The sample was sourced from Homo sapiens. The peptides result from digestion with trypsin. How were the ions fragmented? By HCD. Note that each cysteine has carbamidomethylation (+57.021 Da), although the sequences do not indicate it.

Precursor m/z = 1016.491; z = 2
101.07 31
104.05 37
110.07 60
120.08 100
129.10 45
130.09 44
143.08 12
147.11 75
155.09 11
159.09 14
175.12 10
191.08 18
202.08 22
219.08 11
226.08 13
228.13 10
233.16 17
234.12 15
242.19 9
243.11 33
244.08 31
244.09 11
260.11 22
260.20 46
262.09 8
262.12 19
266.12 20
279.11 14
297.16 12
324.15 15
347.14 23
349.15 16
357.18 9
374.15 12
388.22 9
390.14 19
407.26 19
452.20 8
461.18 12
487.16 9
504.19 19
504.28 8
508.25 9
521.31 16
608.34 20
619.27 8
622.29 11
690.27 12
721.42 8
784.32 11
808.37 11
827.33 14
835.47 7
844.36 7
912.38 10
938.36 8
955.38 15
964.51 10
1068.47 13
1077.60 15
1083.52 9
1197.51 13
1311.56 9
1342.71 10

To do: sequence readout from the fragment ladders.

The precursor at m/z 1016.491 with charge 2+ has a neutral mass of 2030.967 Da.

y ladder from the C-terminus, baseline water + proton = 19.018:
y1 147.11: +128.09 = K
y2 260.20: +113.09 = L/I
y3 407.26: +147.06 = F
y4 521.31: +114.05 = N
y5 608.34: +87.03 = S
y6 721.42: +113.08 = L/I
y7 835.47: +114.05 = N
y8 964.51: +129.04 = E
y9 1077.60: +113.09 = L/I
y11 1342.71: +265.11 = a gap that may be H + Q (this step gives no order)
Step from the final y ion to the whole peptide (MH+): 689.26 = residues not identified by this step

Reading from the N-terminal end, the b series starts at a proton (1.007):
b2 262.09: +261.08 = a gap that may be C(+57.02) + T, or M(+15.99) + N (this step gives no order)
b3 390.14: +128.05 = Q
b4 504.19: +114.05 = N
b5 690.27: +186.08 = W
b6 827.33: +137.06 = H
b7 955.38: +128.05 = Q
b8 1068.47: +113.09 = L/I
b9 1197.51: +129.04 = E
b10 1311.56: +114.05 = N

These steps get as far as (261.08 Da)QNWHQLENLSNFLK, leaving the gaps open. Mass does not tell L from I, so L stands for either.

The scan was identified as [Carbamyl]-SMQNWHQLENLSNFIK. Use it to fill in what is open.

- [Carbamyl]-SM: calculated 261.078, observed 261.08
The peptide's calculated mass is 2030.963 Da.

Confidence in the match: very strong
Fragment assignments: y1 (147.11), y2 (260.20), y3 (407.26), y4 (521.31), y5 (608.34), y6 (721.42), y7 (835.47), y8 (964.51), y9 (1077.60), y11 (1342.71), b2 (262.09), b3 (390.14), b4 (504.19), b5 (690.27), b6 (827.33), b7 (955.38), b8 (1068.47), b9 (1197.51), b10 (1311.56), y1-H2O (129.10), y1-NH3 (130.09), y2-H2O (242.19), y4-NH3 (504.28), b2-H2O (244.08), b4-NH3 (487.16), b7-NH3 (938.36), int SN (202.08), int EN-H2O (226.08), int NL (228.13), int NF-CO (234.12), int QN (243.11), int EN (244.09), int MQ (260.11), int NF (262.12), int HQ (266.12), int WH (324.15), int SNF (349.15), int LEN (357.18), int MQN (374.15), int HQLE (508.25), Q immonium (101.07), M immonium (104.05), H immonium (110.07), F immonium (120.08), W immonium (159.09)